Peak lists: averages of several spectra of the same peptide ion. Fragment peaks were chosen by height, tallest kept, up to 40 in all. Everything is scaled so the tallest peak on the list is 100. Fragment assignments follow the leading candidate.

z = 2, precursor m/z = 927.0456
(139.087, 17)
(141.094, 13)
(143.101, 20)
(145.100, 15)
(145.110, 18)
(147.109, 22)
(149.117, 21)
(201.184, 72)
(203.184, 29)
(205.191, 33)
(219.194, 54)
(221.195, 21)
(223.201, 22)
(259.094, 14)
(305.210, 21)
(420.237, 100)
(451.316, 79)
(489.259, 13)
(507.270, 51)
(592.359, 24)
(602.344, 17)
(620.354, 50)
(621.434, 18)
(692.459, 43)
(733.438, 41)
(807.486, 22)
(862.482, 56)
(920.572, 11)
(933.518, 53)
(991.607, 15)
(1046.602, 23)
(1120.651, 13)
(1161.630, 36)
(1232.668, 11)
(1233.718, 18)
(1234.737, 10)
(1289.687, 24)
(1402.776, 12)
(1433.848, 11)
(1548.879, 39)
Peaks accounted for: {"y1": 451.32, "y4": 692.46, "y5": 807.49, "y6": 920.57, "y7": 991.61, "y8": 1120.65, "y11": 1433.85, "b1": 420.24, "b2": 507.27, "b3": 620.35, "b4": 733.44, "b5": 862.48, "b6": 933.52, "b7": 1046.60, "b8": 1161.63, "b9": 1232.67, "b10": 1289.69, "b11": 1402.78, "b2-H2O": 489.26, "b3-H2O": 602.34, "a3": 592.36, "intact tag": 305.21}
What it could be:
  (itraq8)-DSILEAIDAGIK(itraq8) (confidence 99%)
Modifications: an iTRAQ 8-plex tag on the N-terminus and an iTRAQ 8-plex tag on K12
Chemical formula: C68[13C]14H141N19[15N]2O26
Calculated mass: 1852.0767 Da
Share of listed intensity explained: 61%
Bonds covered: 11 of 11
From protein: Succinate--CoA ligase [ADP-forming] subunit alpha (sucD, P0AGE9)
Protein positions: 80-91

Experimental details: This sample is of Escherichia coli origin. The experiment used HCD for fragmentation.